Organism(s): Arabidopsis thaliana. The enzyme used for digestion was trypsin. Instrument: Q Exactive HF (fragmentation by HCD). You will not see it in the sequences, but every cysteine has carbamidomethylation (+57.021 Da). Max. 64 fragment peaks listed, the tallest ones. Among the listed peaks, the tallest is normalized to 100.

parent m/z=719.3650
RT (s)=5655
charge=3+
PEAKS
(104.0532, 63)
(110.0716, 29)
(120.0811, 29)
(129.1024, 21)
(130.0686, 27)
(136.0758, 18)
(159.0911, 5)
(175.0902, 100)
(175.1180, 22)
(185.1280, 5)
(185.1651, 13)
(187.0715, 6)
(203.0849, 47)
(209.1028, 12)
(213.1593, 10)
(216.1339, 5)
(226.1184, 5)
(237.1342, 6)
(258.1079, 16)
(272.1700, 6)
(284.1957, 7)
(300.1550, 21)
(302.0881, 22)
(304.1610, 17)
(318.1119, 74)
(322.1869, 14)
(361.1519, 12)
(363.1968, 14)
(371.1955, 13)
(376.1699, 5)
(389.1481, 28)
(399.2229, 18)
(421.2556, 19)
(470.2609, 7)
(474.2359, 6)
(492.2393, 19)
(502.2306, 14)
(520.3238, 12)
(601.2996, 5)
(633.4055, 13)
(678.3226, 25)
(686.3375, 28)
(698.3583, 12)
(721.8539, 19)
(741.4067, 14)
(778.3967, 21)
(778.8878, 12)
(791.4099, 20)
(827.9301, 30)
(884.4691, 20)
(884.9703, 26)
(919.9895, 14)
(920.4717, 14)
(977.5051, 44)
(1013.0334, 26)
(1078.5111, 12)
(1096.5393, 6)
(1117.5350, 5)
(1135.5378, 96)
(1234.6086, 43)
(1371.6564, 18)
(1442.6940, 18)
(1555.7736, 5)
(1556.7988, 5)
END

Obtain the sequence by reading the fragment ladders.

With a charge of 3+, the precursor at m/z 719.3650 amounts to 2155.073 Da as a neutral molecule.

y ions: C-terminus first, starting mass water plus a proton (19.018):
y1 175.1180: +156.1002 = R
y3 363.1968: +188.0788 = possibly G + M, or S + T
y4 492.2393: +129.0425 = E
y5 678.3226: +186.0833 = W
y6 791.4099: +113.0873 = L/I
y 1078.5111: +287.1012 = residues left unassigned
y 1135.5378: +57.0267 = G
y 1234.6086: +99.0708 = V
y 1371.6564: +137.0478 = H
y 1442.6940: +71.0376 = A
y 1555.7736: +113.0796 = L/I
The whole peptide (MH+) lies 600.31 above the last y ion, matching residues left unassigned

The b-ion series, read from the N-terminus, with a start of 1.007 (one proton):
b2 203.0849: +202.0776 = possibly A + M, or D + S, or T + T
b3 318.1119: +115.0270 = D
b4 389.1481: +71.0362 = A
b5 502.2306: +113.0825 = L/I
b6 601.2996: +99.0690 = V

What the steps support is [202.0776]DALVLAHVG[287.1012]LWE[188.0788]R; they leave the rest open. Mass does not tell L from I, so L stands for either.

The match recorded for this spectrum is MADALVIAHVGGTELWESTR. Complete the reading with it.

202.0776 Da is MA, whose residues add up to 202.078.
287.1012 Da is GTE, whose residues add up to 287.112.
188.0788 Da is ST, whose residues add up to 188.080.
Whole peptide: calculated 2155.073 Da, measured 2155.073.

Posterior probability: 99%
Assigned peaks:
ion	m/z
y1 +R	175.1180
y3 +ST	363.1968
y4 +E	492.2393
y5 +W	678.3226
y6 +L	791.4099
y9 +GTE	1078.5111
y10 +G	1135.5378
y11 +V	1234.6086
y12 +H	1371.6564
y12²⁺	686.3375
y13 +A	1442.6940
y13²⁺	721.8539
y14 +I	1555.7736
y14²⁺	778.3967
y15²⁺ +V	827.9301
y16²⁺ +L	884.4691
y17²⁺ +A	919.9895
y18²⁺ +D	977.5051
y19²⁺ +A	1013.0334
b2 +MA	203.0849
b3 +D	318.1119
b4 +A	389.1481
b5 +L	502.2306
b6 +V	601.2996
y4-H2O	474.2359
y10-H2O	1117.5350
a2	175.0902
a4	361.1519
int(AL)	185.1280
int(LV-CO)	185.1651
int(AD)	187.0715
int(AH)	209.1028
int(LV)	213.1593
int(HV)	237.1342
int(ADA)	258.1079
int(ALV)	284.1957
int(DAL)	300.1550
int(IAH)	322.1869
int(DALV)	399.2229
int(VIAH)	421.2556
immonium M	104.0532
immonium H	110.0716
immonium W	159.0911
y16²⁺+i	884.9703